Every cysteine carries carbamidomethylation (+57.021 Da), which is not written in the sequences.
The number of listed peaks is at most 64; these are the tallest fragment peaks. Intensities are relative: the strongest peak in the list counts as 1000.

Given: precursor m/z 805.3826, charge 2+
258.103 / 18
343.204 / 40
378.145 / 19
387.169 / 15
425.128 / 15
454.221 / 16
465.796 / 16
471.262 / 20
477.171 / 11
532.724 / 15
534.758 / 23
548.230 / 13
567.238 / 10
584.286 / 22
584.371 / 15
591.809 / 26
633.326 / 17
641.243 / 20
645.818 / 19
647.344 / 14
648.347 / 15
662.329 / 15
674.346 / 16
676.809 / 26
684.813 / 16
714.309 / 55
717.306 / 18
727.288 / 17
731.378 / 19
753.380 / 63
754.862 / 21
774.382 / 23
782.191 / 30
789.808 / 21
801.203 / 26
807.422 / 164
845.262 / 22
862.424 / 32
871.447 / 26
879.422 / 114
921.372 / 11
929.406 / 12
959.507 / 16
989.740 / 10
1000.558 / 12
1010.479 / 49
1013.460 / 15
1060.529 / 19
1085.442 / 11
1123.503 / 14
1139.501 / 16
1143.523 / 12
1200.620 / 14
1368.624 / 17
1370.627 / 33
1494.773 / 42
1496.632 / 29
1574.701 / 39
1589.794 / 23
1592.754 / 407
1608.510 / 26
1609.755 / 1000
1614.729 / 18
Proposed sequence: QLTQEMMTEK(+86.04)ER (prob. 30%)
Identified fragments:
343.204 b3
454.221 b4-17
471.262 b4
647.344 y4
684.813 y10^2
714.309 b6-17
731.378 y5-17
879.422 y6
1010.479 y7
1139.501 y8
1368.624 y10

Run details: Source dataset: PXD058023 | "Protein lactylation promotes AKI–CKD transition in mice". The sample analysed here came from Mus musculus. Sample details: material: kidney. The protein sample was treated with trypsin for digestion. Spectra were acquired on timsTOF Pro. Where isotope peaks gave a fragment's charge, it was converted to its singly charged m/z.